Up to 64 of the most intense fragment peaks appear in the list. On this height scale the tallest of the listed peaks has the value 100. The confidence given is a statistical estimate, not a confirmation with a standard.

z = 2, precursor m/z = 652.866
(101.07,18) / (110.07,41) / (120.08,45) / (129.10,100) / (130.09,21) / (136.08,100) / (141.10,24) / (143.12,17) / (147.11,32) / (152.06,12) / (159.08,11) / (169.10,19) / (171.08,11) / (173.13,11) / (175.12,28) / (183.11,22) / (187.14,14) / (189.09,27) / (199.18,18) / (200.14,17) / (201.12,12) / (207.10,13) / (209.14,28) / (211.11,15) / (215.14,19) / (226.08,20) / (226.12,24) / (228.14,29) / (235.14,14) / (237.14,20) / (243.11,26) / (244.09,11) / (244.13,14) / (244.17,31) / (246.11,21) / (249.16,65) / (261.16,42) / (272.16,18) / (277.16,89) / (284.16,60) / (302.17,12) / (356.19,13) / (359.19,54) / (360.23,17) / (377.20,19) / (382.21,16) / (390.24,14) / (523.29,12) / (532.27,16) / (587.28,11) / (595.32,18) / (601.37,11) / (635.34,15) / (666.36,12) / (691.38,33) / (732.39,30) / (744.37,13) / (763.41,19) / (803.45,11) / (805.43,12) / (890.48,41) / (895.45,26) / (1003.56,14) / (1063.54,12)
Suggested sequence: STLLSAMSAAKPK
Assignment confidence: secure
Modifications: none
Molecular formula: C56H101N15O18S
Calculated mass: 1303.7170 Da
Cleavages seen: 7 of 12
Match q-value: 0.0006
Order not fixed by the main ion series: S1-T2, A6-M7, S8-K11
Identified fragments:
(101.07,18) "?" / (110.07,41) "?" / (120.08,45) "?" / (129.10,100) "y1-H2O" / (130.09,21) "y1-NH3" / (136.08,100) "?" / (141.10,24) "?" / (143.12,17) "?" / (147.11,32) "y1" / (152.06,12) "?" / (159.08,11) "?" / (169.10,19) "?" / (171.08,11) "b2-H2O" / (173.13,11) "?" / (175.12,28) "?" / (183.11,22) "?" / (187.14,14) "?" / (189.09,27) "b2" / (199.18,18) "?" / (200.14,17) "?" / (201.12,12) "?" / (207.10,13) "?" / (209.14,28) "?" / (211.11,15) "?" / (215.14,19) "?" / (226.08,20) "?" / (226.12,24) "?" / (228.14,29) "?" / (235.14,14) "?" / (237.14,20) "?" / (243.11,26) "?" / (244.09,11) "?" / (244.13,14) "?" / (244.17,31) "y2" / (246.11,21) "?" / (249.16,65) "?" / (261.16,42) "?" / (272.16,18) "?" / (277.16,89) "?" / (284.16,60) "b3-H2O" / (302.17,12) "b3" / (356.19,13) "?" / (359.19,54) "?" / (360.23,17) "?" / (377.20,19) "?" / (382.21,16) "?" / (390.24,14) "?" / (523.29,12) "?" / (532.27,16) "?" / (587.28,11) "?" / (595.32,18) "?" / (601.37,11) "y6" / (635.34,15) "?" / (666.36,12) "?" / (691.38,33) "?" / (732.39,30) "?" / (744.37,13) "?" / (763.41,19) "?" / (803.45,11) "y8" / (805.43,12) "?" / (890.48,41) "y9" / (895.45,26) "?" / (1003.56,14) "y10" / (1063.54,12) "?"

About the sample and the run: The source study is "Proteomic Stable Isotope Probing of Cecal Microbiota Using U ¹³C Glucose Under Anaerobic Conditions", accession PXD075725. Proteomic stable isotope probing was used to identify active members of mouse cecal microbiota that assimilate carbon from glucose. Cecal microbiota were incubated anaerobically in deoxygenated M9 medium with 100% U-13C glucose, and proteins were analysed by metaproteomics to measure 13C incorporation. Experimental condition: organism: mouse cecal microbiota; treatment: 100% U-13C glucose labelling; medium: deoxygenated M9 medium with 0.3 g/L sodium thioglycolate; setting: anaerobic incubation. The proteins had been digested by trypsin. The peptide ions were fragmented by HCD; the mass spectrometer was Orbitrap Fusion Lumos.